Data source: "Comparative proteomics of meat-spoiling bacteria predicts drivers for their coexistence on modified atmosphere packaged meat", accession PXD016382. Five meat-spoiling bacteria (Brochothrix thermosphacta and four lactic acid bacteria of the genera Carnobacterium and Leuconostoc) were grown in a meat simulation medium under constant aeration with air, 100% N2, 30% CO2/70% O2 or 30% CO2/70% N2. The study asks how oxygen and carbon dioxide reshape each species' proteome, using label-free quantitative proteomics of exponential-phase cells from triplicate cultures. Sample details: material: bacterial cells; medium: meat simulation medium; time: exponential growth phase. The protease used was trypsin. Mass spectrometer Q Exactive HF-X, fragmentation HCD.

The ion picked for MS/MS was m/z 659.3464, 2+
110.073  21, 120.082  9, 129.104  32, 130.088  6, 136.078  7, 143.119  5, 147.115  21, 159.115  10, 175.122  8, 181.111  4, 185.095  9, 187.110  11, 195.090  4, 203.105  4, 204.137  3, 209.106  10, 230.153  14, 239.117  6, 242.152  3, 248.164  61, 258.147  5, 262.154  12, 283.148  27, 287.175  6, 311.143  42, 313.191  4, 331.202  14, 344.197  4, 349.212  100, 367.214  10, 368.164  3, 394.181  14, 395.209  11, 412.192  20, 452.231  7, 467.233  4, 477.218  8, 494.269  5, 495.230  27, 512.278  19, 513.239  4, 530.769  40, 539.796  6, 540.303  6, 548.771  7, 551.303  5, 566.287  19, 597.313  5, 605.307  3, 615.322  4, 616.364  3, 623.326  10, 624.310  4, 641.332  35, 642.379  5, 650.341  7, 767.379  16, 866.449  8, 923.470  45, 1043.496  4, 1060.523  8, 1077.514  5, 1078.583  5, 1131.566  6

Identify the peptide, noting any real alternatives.
SVAHGVTQFESR
Match confidence: fairly high
Other contenders: n/a

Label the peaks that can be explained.
923.470 is y8, 530.769 is y9²⁺, 110.073 is imm(H), 566.287 is y10²⁺, 767.379 is y6, 230.153 is a3, 262.154 is y2, 187.110 is b2, 395.209 is b4, 159.115 is a2, 367.214 is a4, 120.082 is imm(F), 1060.523 is y9, 175.122 is y1, 866.449 is y7, 452.231 is b5, 650.341 is prec-H2O²⁺, 1131.566 is y10, 551.303 is b6, 258.147 is b3, 1043.496 is y9-NH3

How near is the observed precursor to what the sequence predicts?
That is an error of +23.5 ppm, since the calculated m/z is 659.3309.

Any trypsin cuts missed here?
No.